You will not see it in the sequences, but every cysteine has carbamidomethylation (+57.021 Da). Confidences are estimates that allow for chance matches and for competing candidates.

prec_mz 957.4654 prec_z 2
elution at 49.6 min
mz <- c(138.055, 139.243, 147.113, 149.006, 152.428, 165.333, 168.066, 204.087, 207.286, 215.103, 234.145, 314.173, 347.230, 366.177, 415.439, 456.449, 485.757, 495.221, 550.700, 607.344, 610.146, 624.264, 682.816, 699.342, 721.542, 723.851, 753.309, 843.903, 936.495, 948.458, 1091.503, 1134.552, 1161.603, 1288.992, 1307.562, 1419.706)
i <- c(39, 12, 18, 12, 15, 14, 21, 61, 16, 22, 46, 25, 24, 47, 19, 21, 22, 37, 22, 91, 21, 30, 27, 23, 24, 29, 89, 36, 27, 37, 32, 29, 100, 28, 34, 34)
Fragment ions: 147.113 y1 +K | 234.145 y2 +S | 347.230 y3 +L | 607.344 y5 +PY | 936.495 y8 +LSE | 1161.603 y10 +PQ | 1419.706 y12 +EE | 366.177 b3 +LDH | 495.221 b4 +E | 624.264 b5 +E | 753.309 b6 +E | 1091.503 b9 +PQL | 1307.562 b11 +SE | 948.458 p-H2O²⁺
Leading candidate: LDHEEEPQLSEPYLSK (very strong, 99%)
Formula: C84H128N20O31
Explained intensity: 54%
From protein: Ganglioside-induced differentiation-associated protein 1-like 1 (Gdap1l1, Q8VE33)
Protein positions: 198-213
Organism: Mus musculus

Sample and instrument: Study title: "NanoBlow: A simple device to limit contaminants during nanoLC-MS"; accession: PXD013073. Source species: Mus musculus. Sample details: material: brain tryptic digest; dose: 100 ng peptide injected. Protease: trypsin. Acquired on Q Exactive with HCD.